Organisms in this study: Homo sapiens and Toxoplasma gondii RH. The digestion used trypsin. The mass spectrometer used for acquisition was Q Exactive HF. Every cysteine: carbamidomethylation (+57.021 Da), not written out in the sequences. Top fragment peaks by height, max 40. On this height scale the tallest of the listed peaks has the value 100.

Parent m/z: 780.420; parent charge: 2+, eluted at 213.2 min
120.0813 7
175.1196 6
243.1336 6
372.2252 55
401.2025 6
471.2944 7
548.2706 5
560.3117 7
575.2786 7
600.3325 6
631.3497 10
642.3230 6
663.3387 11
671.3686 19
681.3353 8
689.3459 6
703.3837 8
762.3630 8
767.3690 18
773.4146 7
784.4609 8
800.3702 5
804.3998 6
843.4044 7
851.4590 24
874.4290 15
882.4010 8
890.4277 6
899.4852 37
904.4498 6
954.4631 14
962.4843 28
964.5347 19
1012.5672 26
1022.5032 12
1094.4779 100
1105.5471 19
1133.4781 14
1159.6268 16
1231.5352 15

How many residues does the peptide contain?
Residue count: 15.

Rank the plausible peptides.
SALEFIDIAEVPGAK (very strong)

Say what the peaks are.
372.2252  y4
471.2944  y5
600.3325  y6
671.3686  y7
784.4609  y8
899.4852  y9
1012.5672  y10
1159.6268  y11
401.2025  b4
548.2706  b5
120.0813  F immonium

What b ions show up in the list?
b4 and b5.

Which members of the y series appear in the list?
y4, y5, y6, y7, y8, y9, y10 and y11.

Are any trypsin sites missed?
No.